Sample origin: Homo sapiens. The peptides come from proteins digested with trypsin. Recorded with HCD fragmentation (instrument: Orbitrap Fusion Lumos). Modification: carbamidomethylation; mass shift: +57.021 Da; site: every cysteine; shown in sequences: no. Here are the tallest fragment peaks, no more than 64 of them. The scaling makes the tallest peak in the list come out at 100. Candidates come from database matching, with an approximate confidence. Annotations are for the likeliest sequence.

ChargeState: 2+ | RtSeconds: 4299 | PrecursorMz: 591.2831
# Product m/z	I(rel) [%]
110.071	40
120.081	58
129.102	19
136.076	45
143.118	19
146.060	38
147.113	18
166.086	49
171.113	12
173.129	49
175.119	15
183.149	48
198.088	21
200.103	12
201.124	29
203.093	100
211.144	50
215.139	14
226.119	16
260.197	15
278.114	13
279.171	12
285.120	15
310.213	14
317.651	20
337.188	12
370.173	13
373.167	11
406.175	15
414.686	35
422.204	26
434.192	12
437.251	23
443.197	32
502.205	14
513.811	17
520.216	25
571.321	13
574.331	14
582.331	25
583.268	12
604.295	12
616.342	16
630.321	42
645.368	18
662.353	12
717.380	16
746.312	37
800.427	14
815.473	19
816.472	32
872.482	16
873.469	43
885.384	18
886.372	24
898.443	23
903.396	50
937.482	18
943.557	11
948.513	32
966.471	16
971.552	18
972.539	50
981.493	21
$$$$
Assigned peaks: 166.086 = y1 +F, 279.171 = y2 +I, 662.353 = y6, 406.175 = b3 +QNY, 520.216 = b4 +N, 903.396 = b8, 502.205 = b4-18, 885.384 = b8-18, 886.372 = b8-17, 120.081 = imm(F), 136.076 = imm(Y)
What it could be:
- QNYNPQTGIF 0.70